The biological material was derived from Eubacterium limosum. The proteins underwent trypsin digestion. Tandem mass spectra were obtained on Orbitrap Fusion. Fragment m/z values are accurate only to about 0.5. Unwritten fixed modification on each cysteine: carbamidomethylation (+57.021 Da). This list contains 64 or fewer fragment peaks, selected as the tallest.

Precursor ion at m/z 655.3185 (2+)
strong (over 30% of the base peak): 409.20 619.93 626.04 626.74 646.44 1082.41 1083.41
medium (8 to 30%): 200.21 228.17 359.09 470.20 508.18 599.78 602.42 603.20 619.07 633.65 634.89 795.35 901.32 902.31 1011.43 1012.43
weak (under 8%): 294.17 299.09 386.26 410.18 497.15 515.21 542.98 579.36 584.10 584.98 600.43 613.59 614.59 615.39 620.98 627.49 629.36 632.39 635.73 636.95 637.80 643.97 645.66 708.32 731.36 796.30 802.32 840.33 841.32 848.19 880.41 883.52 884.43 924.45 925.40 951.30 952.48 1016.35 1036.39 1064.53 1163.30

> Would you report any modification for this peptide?
The answer is no.

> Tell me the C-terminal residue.
It is lysine (K).

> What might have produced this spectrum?
1. NIASESEAVDFK | confident

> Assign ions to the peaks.
1082.41 is y10, 1083.41 is y10 iso1, 646.44 is prec-H2O²⁺, 409.20 is y3, 1011.43 is y9, 901.32 is b9, 1012.43 is y9 iso1, 795.35 is y7, 228.17 is b2, 508.18 is y4, 200.21 is a2, 602.42 is b6, 902.31 is b9 iso1, 924.45 is y8, 1016.35 is b10, 299.09 is b3, 294.17 is y2, 796.30 is y7 iso1, 883.52 is b9-H2O, 708.32 is y6, 579.36 is y5, 802.32 is b8, 584.10 is b6-H2O, 515.21 is b5, 1064.53 is y10-H2O, 731.36 is b7, 925.40 is y8 iso1, 410.18 is y3 iso1, 1163.30 is b11, 386.26 is b4

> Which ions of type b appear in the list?
b2, b3, b4, b5, b6, b7, b8, b9, b10 and b11.

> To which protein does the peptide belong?
Cobyric acid synthase (cobQ, A0AAC9W3D3), residues 459 to 470.